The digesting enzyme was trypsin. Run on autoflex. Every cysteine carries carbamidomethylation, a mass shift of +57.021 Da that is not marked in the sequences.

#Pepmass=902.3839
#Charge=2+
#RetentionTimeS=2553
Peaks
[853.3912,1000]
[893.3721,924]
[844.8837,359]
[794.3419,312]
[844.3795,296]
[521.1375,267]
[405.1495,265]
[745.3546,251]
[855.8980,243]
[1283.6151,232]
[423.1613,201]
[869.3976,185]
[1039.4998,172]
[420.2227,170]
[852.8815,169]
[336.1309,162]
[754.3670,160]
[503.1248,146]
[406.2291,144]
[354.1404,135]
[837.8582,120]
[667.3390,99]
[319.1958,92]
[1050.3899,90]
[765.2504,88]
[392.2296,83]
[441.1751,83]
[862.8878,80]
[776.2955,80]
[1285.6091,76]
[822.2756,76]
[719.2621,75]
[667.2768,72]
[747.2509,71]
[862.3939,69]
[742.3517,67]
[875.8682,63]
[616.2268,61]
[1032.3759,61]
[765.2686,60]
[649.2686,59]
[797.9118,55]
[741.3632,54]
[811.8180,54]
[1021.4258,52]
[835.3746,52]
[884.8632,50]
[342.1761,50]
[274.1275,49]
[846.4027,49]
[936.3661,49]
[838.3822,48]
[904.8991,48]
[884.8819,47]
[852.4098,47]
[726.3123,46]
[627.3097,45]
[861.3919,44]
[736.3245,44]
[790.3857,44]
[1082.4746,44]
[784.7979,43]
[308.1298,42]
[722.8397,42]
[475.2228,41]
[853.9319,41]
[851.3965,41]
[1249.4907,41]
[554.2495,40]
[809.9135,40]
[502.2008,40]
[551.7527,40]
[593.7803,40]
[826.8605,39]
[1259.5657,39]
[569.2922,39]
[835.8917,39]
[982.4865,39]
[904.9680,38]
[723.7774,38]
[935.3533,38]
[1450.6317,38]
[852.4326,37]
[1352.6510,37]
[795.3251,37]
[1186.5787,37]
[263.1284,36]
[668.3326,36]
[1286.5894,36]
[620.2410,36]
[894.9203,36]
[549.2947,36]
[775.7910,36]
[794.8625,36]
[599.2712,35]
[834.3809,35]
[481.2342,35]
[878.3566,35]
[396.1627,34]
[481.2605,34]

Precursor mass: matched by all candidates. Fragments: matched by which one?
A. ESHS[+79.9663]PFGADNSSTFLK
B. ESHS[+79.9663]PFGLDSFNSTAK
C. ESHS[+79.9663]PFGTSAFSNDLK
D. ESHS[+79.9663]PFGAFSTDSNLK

B; ESHS[+79.9663]PFGLDSFNSTAK. b and y ions matched in the spectrum: 12 for A, 19 for B, 12 for C and 12 for D.

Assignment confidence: very strong, 99%
Identified fragments:
prec-H3PO4^2+: 853.3912
prec-H2O^2+: 893.3721
y14^2+: 794.3419
b4: 521.1375
y14-H3PO4^2+: 745.3546
y12: 1283.6151
b4-H3PO4: 423.1613
y8: 869.3976
y10: 1039.4998
b3-H2O: 336.1309
y7: 754.3670
b4-H2O: 503.1248
y4: 406.2291
b3: 354.1404
y15^2+: 837.8582
y6: 667.3390
y3: 319.1958
b9: 1050.3899
b7: 822.2756
b6-H3PO4: 667.2768
b6-H2O: 747.2509
b9-H2O: 1032.3759
b6: 765.2686
b14-H2O^2+: 784.7979
y8-H2O: 851.3965
y11^2+: 593.7803
y9: 982.4865
b8: 935.3533
y13: 1450.6317
y13-H3PO4: 1352.6510
y11: 1186.5787